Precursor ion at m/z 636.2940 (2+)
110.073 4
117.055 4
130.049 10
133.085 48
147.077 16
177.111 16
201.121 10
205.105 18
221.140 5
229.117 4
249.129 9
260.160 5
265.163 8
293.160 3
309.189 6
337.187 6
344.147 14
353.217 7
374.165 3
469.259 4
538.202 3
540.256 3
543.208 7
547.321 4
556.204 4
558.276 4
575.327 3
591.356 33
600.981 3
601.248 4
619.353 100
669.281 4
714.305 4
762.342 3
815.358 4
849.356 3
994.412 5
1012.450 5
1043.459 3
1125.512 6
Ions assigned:
147.08: y1 +Q
260.16: y2 +I
714.31: y6
815.36: y7 +T
1043.46: y9 +DI
229.12: b2 +DL
344.15: b3 +D
558.28: b5 +IT
762.34: b7 +GM(ox)
849.36: b8 +S
1125.51: b10 +YI
130.05: y1-NH3
540.26: b5-H2O
994.41: b9-H2O
201.12: a2
Proposed peptide: DLDITGM(ox)SYIQ
Confidence in the match: 0.99
Modified residues: oxidation on M7; Error: -1.3 ppm; Matched intensity: 23%; Bonds covered: 8 of 10; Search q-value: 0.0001; Neutral mass: 1270.573 Da; Stretches of unproven order: D1-L2, G6-M7

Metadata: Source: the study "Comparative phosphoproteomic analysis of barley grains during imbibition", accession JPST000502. The sample: organism: Hordeum vulgare; strain: Golden Promise; material: embryo; extract: phosphopeptide enrichment (HAMMOC, titania). Digestion enzyme: trypsin. The instrument was TripleTOF 5600.